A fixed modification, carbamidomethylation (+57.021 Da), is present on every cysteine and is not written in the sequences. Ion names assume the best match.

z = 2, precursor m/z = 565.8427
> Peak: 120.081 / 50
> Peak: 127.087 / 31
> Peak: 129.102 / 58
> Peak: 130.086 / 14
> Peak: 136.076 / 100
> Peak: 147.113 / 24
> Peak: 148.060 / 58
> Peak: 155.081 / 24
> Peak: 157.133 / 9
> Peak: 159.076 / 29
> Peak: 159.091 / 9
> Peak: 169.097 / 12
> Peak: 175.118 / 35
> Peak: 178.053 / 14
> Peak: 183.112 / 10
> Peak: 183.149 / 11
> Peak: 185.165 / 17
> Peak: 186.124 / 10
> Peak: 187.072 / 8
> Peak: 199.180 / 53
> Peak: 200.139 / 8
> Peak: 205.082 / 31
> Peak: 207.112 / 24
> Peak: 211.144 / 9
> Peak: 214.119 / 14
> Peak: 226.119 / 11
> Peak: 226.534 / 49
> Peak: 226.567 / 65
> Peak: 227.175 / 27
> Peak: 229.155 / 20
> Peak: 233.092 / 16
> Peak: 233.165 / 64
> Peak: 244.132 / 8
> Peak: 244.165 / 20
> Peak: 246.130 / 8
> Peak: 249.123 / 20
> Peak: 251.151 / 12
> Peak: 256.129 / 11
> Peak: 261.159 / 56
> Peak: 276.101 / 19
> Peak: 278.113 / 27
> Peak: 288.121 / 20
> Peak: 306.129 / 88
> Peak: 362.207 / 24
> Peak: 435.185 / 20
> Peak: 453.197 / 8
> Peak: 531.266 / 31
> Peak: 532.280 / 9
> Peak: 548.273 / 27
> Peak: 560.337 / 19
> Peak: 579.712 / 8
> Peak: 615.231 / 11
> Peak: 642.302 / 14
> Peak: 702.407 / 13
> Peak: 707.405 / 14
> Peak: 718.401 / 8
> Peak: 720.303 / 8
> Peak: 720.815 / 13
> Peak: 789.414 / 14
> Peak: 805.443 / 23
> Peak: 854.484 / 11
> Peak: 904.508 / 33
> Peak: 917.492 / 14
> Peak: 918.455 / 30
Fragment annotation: y_1-H2O+ at 129.102, y_1-NH3+ at 130.086, y_1+ at 147.113, a_2+ at 199.180, y_2-H2O+ at 200.139, b_2+ at 227.175, y_5+ at 560.337, y_7+ at 718.401, y_8+ at 805.443, y_9+ at 904.508
Leading candidate: IIVSSATQIAK
Probability correct: 90%
Elemental formula: C50H91N13O16
Precursor mass error: +0.2 ppm
Matched intensity: 17%
Bonds covered: 5 of 10
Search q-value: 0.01
Measured neutral mass: 1129.671 Da

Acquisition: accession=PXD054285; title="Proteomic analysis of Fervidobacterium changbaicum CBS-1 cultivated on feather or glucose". The biological source of the sample is Fervidobacterium changbaicum. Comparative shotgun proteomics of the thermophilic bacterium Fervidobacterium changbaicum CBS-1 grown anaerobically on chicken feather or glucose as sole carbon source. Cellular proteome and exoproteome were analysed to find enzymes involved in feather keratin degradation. Conditions of this sample: strain: CBS-1; genome: CP026721. Enzyme: trypsin. Spectrometer: Orbitrap Exploris 480.